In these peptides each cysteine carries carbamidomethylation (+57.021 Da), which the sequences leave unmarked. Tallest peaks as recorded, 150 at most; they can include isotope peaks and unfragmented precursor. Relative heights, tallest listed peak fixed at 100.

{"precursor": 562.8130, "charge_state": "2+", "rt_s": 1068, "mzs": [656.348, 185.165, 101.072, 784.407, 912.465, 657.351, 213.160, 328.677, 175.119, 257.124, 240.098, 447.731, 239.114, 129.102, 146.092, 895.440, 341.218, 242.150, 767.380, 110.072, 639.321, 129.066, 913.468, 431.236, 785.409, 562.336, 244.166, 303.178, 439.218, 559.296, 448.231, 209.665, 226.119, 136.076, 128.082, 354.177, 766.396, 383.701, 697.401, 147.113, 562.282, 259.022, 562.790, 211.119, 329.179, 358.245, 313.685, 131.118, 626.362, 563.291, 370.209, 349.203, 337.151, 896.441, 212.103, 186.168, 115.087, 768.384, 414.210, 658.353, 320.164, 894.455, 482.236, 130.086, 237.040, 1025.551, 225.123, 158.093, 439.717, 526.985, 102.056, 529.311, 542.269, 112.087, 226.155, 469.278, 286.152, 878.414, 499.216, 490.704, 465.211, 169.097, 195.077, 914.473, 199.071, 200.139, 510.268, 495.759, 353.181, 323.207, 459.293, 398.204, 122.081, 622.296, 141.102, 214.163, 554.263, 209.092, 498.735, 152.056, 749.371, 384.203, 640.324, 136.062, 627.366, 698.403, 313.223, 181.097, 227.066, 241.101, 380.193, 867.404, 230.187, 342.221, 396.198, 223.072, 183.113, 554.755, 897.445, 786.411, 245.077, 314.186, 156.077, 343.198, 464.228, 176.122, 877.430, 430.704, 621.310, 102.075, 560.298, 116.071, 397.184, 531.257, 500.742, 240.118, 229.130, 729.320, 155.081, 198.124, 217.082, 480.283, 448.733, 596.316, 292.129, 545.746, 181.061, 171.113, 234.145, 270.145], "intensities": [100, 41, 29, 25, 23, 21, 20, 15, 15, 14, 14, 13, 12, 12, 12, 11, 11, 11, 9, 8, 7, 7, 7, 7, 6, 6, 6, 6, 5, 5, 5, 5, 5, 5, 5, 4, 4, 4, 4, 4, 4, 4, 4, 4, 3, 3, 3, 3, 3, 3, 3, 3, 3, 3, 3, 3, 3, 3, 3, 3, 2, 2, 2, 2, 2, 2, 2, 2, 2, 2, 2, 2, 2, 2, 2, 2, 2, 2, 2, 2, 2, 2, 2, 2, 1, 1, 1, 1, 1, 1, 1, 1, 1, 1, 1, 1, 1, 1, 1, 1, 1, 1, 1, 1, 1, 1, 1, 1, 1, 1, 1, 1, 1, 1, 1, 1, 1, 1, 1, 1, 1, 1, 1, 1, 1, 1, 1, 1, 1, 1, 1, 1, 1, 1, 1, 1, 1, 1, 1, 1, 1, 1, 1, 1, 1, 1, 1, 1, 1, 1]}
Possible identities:
* VLQQPQQQR (confidence 99%)
Mods: none
Monoisotopic mass: 1123.6098 Da
Precursor error: +1.5 ppm
Intensity explained: 63%
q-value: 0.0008
Annotation:
  101.07 immonium Q
  102.08 immonium Q M+1
  112.09 immonium R-NH3
  158.09 y1-NH3
  175.12 y1
  176.12 y1 M+1
  185.17 a2
  186.17 a2 M+1
  198.12 int QP-CO
  213.16 b2
  214.16 b2 M+1
  226.12 int QP
  229.13 int QQ-CO
  242.15 int LQ
  257.12 int QQ
  286.15 y2-NH3
  303.18 y2
  313.22 a3
  320.16 y5-NH3 2+
  323.21 b3-H2O
  328.68 y5 2+
  329.18 y5 2+ M+1
  341.22 b3
  342.22 b3 M+1
  354.18 int QQP
  370.21 int LQQ
  414.21 y3-NH3
  431.24 y3
  469.28 b4
  482.24 int QQPQ
  542.27 y4-NH3
  559.30 y4
  560.30 y4 M+1
  639.32 y5-NH3
  640.32 y5-NH3 M+1
  656.35 y5
  657.35 y5 M+1
  658.35 y5 M+2
  767.38 y6-NH3
  768.38 y6-NH3 M+1
  784.41 y6
  785.41 y6 M+1
  786.41 y6 M+2
  895.44 y7-NH3
  896.44 y7-NH3 M+1
  897.45 y7-NH3 M+2
  912.47 y7
  913.47 y7 M+1
  914.47 y7 M+2
  1025.55 y8

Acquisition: The biological source of the sample is Macrostomum lignano. Sample details: strain: DV1. Digestion enzyme: trypsin. The instrument in this experiment was Q Exactive; ions were fragmented by HCD.